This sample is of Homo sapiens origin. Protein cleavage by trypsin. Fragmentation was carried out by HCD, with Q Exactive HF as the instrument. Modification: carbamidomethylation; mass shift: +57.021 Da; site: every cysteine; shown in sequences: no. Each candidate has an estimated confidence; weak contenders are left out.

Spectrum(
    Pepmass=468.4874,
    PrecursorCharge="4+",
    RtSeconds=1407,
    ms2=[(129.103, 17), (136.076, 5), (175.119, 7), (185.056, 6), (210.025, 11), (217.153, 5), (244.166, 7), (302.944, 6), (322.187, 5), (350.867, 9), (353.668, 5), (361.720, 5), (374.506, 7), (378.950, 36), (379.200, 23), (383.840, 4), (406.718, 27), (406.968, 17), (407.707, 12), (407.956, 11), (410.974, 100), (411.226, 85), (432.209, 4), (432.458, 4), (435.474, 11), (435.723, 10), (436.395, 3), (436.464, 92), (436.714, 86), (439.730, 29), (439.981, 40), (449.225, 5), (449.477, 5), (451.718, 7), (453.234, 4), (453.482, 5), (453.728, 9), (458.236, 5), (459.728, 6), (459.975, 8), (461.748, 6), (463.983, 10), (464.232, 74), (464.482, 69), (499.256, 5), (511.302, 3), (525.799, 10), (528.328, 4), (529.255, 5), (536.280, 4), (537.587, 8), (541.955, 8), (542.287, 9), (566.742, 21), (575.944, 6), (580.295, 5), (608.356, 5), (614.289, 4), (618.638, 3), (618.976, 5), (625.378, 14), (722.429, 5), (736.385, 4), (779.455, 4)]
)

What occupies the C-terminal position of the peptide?
Lysine, K.

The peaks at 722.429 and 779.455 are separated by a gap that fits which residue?
The spacing of 57.026 matches glycine (G), whose residue mass is 57.021.

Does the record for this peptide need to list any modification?
None.

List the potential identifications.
{"DDYRRDDRGPPQRPK": "99%"}

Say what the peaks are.
y2 at 244.17 | y4 at 528.33 | y5 at 625.38 | y6 at 722.43 | y6^2 at 361.72 | y7 at 779.46 | y9^2 at 525.80 | y9^3 at 350.87 | y13^4 at 410.97 | y14^4 at 439.73 | b5^2 at 353.67 | b9^3 at 383.84 | y1-18 at 129.10 | y4-17 at 511.30 | y5-17 at 608.36 | b9-17^2 at 566.74 | prec-18^4 at 463.98 | prec-17^4 at 464.23 | imm(Y) at 136.08 | y13^4 13C at 411.23 | y14^4 13C at 439.98 | prec-17^4 13C at 464.48